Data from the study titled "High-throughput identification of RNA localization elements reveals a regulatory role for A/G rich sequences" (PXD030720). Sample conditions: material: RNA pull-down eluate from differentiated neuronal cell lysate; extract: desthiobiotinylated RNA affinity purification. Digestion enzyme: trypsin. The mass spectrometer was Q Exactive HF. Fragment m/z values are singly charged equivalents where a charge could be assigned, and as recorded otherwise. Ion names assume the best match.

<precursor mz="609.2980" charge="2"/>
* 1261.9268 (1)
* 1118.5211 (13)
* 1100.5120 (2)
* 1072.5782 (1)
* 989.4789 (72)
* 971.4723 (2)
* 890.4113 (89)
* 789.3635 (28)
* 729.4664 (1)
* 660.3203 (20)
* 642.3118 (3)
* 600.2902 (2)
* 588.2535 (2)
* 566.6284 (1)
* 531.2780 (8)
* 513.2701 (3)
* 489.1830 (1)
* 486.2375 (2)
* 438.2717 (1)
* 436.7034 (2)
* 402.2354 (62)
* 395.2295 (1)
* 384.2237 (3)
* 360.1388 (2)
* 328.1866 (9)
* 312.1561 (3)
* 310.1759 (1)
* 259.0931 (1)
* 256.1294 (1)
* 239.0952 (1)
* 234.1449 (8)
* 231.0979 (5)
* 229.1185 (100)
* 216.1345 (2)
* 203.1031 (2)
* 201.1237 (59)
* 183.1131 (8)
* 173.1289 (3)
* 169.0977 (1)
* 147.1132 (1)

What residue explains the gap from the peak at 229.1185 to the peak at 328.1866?
The observed gap, 99.0681, agrees with the residue mass of valine (V), 99.0684.

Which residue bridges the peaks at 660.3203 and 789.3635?
Subtraction gives 129.0432, which matches the residue mass of glutamate (E) (129.0426).

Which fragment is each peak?
y1 +K: 147.1132
y2 +S: 234.1449
y4 +PA: 402.2354
y5 +E: 531.2780
y6 +E: 660.3203
y7 +E: 789.3635
y8 +T: 890.4113
y9 +V: 989.4789
y10 +E: 1118.5211
b2 +VE: 229.1185
b3 +V: 328.1866
y2-H2O: 216.1345
y4-H2O: 384.2237
y5-H2O: 513.2701
y6-H2O: 642.3118
y8-H2O++: 436.7034
y9-H2O: 971.4723
y9-H2O++: 486.2375
y10-H2O: 1100.5120
b3-H2O: 310.1759
a2: 201.1237
precursor-H2O++: 600.2902
internal PA: 169.0977
internal TE-CO: 203.1031
internal TE: 231.0979
internal PAS: 256.1294
internal EE: 259.0931
internal TEE: 360.1388
internal TEEE: 489.1830

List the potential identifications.
VEVTEEEPASK
Assignment confidence: firm, 99%

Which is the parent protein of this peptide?
Surfeit locus protein 6 (Surf6, P70279), residues 197 to 207.

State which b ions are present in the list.
b2 and b3.